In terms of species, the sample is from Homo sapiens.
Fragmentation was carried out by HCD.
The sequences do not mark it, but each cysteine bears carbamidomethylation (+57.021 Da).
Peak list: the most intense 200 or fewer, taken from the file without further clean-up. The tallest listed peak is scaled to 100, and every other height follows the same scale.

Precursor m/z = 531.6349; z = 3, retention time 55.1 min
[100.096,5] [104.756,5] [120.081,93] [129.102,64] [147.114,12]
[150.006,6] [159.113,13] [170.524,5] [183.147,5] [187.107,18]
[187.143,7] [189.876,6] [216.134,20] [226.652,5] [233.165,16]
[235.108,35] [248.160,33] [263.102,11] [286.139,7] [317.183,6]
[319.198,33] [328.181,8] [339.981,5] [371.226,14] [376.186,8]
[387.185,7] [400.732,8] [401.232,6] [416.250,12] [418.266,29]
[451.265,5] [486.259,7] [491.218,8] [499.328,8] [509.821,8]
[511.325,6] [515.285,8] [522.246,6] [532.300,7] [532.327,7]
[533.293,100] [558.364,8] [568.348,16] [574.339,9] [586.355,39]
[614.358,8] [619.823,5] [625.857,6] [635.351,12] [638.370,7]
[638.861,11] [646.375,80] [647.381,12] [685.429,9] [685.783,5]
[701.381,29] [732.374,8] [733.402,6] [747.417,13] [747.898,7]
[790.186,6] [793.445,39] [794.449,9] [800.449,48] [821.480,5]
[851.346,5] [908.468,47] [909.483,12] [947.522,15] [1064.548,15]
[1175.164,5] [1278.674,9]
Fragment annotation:
  120.081 immonium F
  129.102 y1-18
  147.114 y1
  159.113 a2
  187.107 b2
  216.134 int(SK)
  235.108 int(DF-28)
  248.160 y2
  263.102 int(DF)
  286.139 int(DVA)
  317.183 int(SKT)
  319.198 y3
  371.226 int(TLGV)
  376.186 int(DFI)
  387.185 int(DVAT)
  400.732 b8^2+
  401.232 b8^2+ M+1
  416.250 b4
  418.266 y4
  511.325 b5-18
  515.285 y5-18
  533.293 y5
  558.364 a6
  568.348 b6-18
  586.355 b6
  646.375 y6
  647.381 y6 M+1
  685.429 b7
  747.417 y14^2+
  793.445 y7
  794.449 y7 M+1
  800.449 b8
  908.468 y8
  947.522 b9
  1064.548 y10
  1278.674 y12
Candidate peptides:
- VSKTLGVDFIDVATK 99%
Modifications: none
Monoisotopic mass: 1591.8821 Da
Matched intensity: 77%
Bond coverage: 14 of 14
Taxon: Homo sapiens
Order taken from the database: none